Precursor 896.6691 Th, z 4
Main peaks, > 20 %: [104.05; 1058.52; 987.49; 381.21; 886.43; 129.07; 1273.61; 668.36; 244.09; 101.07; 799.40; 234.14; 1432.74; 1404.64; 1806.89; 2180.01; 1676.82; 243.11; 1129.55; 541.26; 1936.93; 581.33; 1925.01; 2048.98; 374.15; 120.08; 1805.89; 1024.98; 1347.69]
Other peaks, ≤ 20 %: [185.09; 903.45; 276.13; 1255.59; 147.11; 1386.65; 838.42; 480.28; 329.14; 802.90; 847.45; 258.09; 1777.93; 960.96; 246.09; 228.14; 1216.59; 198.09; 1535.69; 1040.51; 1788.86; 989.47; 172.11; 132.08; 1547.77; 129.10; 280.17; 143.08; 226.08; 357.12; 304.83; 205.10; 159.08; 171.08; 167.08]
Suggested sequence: GADPSLGEIHLSAVQEAMNQMMGSAATSMSTVFSK - 99%
Elemental formula: C149H243N41O53S4; Matched intensity: 80%; Cleavages seen: 23 of 34; Source protein: Flagellar motor switch phosphatase FliY (fliY, P24073); Position in protein: 125-159; Neutral mass: 3582.647 Da; Order not shown by the fragments: G1-A2, P4-L6, G7-V14, Q15-E16
Peak annotations: imm. M 104.05; y10+ 1058.52; y9+ 987.49; y3+ 381.21; y8+ 886.43; b2+ 129.07; y13+ 1273.61; y6+ 668.36; b3+ 244.09; a2+ 101.07; y7+ 799.40; y2+ 234.14; y14+ 1404.64; b18+ 1806.89; b21+ 2180.01; internal NQ 243.11; y11+ 1129.55; b6+ 541.26; y5+ 581.33; b20+ 2048.98; internal MNQ 374.15; imm. F 120.08; b20++ 1024.98; b14+ 1347.69; internal PS 185.09; y13-H2O+ 1255.59; y1+ 147.11; y14-H2O+ 1386.65; b17++ 838.42; y4+ 480.28; b16++ 802.90; b19++ 960.96; internal MN 246.09; internal VQ 228.14; y12+ 1216.59; y15+ 1535.69; y10-H2O+ 1040.51; b18-H2O+ 1788.86; y1-H2O+ 129.10; internal AA 143.08; b3-H2O+ 226.08; internal SA 159.08; internal PS-H2O 167.08

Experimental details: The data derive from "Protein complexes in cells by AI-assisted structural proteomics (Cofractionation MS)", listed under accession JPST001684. The biological source of the sample is Bacillus subtilis subsp. subtilis str. 168. Recorded for this sample: strain: 168. Peptides were produced with trypsin as the protease. Spectra were acquired on Q Exactive.